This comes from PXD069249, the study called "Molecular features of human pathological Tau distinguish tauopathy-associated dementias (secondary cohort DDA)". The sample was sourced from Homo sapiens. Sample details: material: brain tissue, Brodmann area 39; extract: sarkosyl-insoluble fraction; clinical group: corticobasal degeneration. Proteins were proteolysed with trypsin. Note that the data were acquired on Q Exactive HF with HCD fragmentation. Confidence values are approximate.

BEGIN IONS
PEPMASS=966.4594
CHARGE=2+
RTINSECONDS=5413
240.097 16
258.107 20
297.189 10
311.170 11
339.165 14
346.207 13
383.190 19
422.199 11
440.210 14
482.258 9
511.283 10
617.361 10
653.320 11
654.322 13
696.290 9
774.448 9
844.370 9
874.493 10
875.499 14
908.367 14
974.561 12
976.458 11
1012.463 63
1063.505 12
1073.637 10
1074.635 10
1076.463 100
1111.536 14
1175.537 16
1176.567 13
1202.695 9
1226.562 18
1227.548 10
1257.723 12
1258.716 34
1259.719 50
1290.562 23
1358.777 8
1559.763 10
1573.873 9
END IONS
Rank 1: GFIGPGIDVPAPDM[Oxidation]STGER (very likely)
Molecular formula: C83H130N22O29S; Monoisotopic mass: 1930.9095 Da; Precursor mass error: -2.7 ppm; Source protein: Glutamate dehydrogenase 1, mitochondrial (GLUD1, P00367); Location: 213-231; Residues whose order the peaks leave open: G1-I7, P10-A11, P12-D13, M14-R19
Peak identities:
mz,ion
383.190,internal-PGID
482.258,internal-PGIDV
696.290,y6
844.370,y8-CH4SO
908.367,y8
1012.463,y10-CH4SO
1076.463,y10
1111.536,y11-CH4SO
1175.537,y11
1226.562,y12-CH4SO
1290.562,y12